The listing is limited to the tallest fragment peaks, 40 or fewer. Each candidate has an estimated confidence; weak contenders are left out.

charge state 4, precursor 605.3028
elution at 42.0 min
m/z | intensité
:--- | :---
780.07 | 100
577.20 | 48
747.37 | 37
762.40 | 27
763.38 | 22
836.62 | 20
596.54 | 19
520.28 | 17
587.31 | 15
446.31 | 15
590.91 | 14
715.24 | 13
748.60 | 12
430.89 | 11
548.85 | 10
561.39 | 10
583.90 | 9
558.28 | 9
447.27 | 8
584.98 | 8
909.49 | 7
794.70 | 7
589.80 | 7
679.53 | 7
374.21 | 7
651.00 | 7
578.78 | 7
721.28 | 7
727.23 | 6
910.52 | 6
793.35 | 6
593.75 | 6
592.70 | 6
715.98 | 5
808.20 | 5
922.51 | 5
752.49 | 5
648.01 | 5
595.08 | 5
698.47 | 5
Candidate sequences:
  IKEVTERAEDEEEIN(+0.98)AELTAK, favoured
Neutral mass: 2417.182 Da
Annotation: y5 561.39, y7 747.37, y7^2 374.21, y8^2 430.89, b11^2 651.00, b12^2 715.24, b13^2 780.07, b14^2 836.62, b14^3 558.28, b15^3 596.54, b8-18 909.49, b10-18^2 577.20

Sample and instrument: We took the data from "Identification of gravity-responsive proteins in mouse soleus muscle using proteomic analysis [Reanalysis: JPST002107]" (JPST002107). The sample was prepared from Mus musculus. The protein sample was treated with trypsin for digestion. The instrument in this experiment was LTQ Orbitrap Elite. Fragment tolerance: 0.5 m/z.